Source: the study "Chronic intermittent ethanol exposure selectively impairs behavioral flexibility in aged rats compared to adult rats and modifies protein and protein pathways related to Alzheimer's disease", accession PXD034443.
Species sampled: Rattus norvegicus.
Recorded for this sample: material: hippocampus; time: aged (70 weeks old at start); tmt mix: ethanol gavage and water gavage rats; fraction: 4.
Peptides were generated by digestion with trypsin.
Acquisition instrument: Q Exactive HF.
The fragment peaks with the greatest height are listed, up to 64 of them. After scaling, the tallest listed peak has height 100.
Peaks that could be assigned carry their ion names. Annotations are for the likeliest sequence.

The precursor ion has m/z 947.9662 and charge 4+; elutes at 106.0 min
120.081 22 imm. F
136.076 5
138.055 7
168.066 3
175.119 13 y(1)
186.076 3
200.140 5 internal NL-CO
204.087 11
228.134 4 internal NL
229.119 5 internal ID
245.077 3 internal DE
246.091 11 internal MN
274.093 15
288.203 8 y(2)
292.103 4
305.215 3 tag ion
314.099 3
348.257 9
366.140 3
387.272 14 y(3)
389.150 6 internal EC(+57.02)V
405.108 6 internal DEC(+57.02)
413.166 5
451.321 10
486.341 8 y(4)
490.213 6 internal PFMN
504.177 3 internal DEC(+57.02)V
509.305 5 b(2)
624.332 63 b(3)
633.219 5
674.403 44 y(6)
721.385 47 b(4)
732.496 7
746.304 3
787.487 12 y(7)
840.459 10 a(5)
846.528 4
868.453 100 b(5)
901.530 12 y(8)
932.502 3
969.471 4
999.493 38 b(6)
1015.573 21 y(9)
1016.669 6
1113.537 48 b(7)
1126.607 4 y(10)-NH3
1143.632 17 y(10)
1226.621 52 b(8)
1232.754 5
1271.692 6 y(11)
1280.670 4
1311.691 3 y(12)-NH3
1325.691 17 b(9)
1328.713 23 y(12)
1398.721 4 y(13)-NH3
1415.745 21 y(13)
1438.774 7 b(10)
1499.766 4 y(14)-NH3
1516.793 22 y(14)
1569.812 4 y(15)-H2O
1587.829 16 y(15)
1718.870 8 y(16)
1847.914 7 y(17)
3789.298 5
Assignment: (+304.21)-GFDPFMNLVIDEC(+57.02)VEMATSGQQNNIGMVVIR - confident, 99%
Modifications: a TMTpro tag on the N-terminus and carbamidomethylation on C13
Elemental formula: C157[13C]7H263N41[15N]2O51S4
Theoretical neutral mass: 3787.8366 Da
Mass error: -0.3 ppm
Share of listed intensity explained: 86%
Backbone bonds with an ion: 25 of 30
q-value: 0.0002